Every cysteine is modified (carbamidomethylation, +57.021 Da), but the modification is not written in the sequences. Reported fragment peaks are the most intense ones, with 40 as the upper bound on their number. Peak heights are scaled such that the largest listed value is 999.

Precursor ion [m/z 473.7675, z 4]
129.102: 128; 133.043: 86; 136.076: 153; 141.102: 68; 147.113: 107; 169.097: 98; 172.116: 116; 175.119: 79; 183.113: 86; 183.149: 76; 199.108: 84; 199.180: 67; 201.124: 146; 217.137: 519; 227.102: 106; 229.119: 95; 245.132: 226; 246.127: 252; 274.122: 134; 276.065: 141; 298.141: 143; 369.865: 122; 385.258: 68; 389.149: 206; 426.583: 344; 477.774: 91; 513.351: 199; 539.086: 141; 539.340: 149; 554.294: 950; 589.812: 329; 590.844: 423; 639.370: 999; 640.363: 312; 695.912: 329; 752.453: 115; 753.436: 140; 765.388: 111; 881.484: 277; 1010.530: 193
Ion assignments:
639.37,y11(2+)
590.84,y10(2+)
426.58,y11(3+)
695.91,y12(2+)
389.15,b3
513.35,y4
201.12,a2
752.45,y13(2+)
229.12,b2
133.04,Imm-C(cam)
175.12,y1
385.26,y3
Candidate: LDCILPPTRPTDKPLR
How sure: 0.99
Also possible: -
Modifications: only the fixed ones | Chemical formula: C83H142N24O24S | Mass error: +3.1 ppm | Bonds covered: 8 of 15 | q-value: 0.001 | Species: Mus musculus | Neutral mass: 1891.041 Da

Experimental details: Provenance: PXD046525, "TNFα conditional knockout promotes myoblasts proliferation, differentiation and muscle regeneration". Biological source: Mus musculus. Conditions of this sample: material: primary myoblasts; genotype: floxed control (Tnf flox); time: 2 days differentiation; extract: nuclear protein fraction. Protease used: trypsin. MS/MS on Orbitrap Exploris 480, fragmentation by HCD.